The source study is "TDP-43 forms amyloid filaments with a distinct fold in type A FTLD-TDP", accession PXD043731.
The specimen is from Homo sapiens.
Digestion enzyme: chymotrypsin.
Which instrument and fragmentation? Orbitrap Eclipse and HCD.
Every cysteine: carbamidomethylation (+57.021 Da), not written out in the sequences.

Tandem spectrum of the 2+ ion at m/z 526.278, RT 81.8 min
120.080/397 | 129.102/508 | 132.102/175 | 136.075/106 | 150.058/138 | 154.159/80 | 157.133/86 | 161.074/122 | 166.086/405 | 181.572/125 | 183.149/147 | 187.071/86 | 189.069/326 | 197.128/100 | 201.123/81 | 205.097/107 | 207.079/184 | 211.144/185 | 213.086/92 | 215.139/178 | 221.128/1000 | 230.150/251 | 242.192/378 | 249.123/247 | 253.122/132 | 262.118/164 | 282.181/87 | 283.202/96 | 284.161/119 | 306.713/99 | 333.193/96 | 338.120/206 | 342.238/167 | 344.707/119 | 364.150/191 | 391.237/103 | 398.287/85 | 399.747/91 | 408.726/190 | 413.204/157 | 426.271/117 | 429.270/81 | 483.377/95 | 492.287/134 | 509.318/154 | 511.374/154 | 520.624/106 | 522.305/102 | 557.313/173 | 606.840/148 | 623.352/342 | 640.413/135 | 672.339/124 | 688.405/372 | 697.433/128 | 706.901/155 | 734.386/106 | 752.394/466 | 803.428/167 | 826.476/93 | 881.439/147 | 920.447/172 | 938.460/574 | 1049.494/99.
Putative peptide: TFDPVTKML
Probability correct: 99%
Formula: C48H78N10O14S; Theoretical neutral mass: 1050.5420 Da; Matched intensity: 29%; Bond coverage: 5 of 8; Protein: AP-3 complex subunit mu-2 (AP3M2, P53677); Location: 331-339; Residues the ladder does not order: T1-F2, P4-V5, K7-M8
Matched peaks: 132.102 y(1) | 391.237 y(3) | 492.287 y(4) | 688.405 y(6) | 344.707 y(6)^2 | 803.428 y(7) | 249.123 b(2) | 364.150 b(3) | 920.447 b(8) | 221.128 a(2) | 413.204 internal DPVT | 426.271 internal PVTK | 557.313 internal PVTKM | 120.080 imm F